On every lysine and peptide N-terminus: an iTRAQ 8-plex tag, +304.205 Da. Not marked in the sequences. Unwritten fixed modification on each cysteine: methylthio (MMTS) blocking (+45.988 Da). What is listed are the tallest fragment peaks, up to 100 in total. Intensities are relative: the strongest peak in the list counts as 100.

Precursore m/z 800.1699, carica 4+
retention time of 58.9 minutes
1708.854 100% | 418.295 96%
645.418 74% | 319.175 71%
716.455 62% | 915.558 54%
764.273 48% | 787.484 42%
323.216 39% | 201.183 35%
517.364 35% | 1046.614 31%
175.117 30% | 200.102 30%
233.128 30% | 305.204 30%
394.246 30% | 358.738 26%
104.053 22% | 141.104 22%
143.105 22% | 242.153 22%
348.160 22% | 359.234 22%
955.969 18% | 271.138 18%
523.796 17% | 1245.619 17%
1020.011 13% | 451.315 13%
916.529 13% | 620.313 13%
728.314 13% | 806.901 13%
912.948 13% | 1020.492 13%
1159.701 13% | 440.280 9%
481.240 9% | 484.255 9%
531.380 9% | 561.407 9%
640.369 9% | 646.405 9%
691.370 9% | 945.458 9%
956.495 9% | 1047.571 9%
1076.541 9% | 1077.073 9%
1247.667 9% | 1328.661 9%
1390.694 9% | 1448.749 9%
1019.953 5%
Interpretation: LVQAAQMLQSDPYSVPARDYLIDGSR [very high]
Modified residues: only the fixed ones | Calculated mass: 3196.6494 Da | Bonds covered: 13 of 25 | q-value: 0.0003 | From protein: Vinculin (VCL, P18206) | Location: 88-113 | Taxon: Homo sapiens | Measured neutral mass: 3196.650 Da | Order not shown by the fragments: S10-D11, P12-Y13, S14-D23, G24-S25
Marked peaks:
175.117	y1
319.175	y3
1448.749	y13
1708.854	y15
955.969	y17²⁺
1020.011	y18²⁺
1076.541	y19²⁺
1390.694	y25²⁺
418.295	b1
517.364	b2
645.418	b3
716.455	b4
787.484	b5
915.558	b6
1046.614	b7
1159.701	b8
1245.619	y11-NH3
200.102	internal QA
271.138	internal QAA
104.053	immonium M

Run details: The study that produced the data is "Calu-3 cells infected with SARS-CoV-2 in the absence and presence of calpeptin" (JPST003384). Sample origin: Homo sapiens. The digesting enzyme was trypsin. The instrument in this experiment was TripleTOF 5600.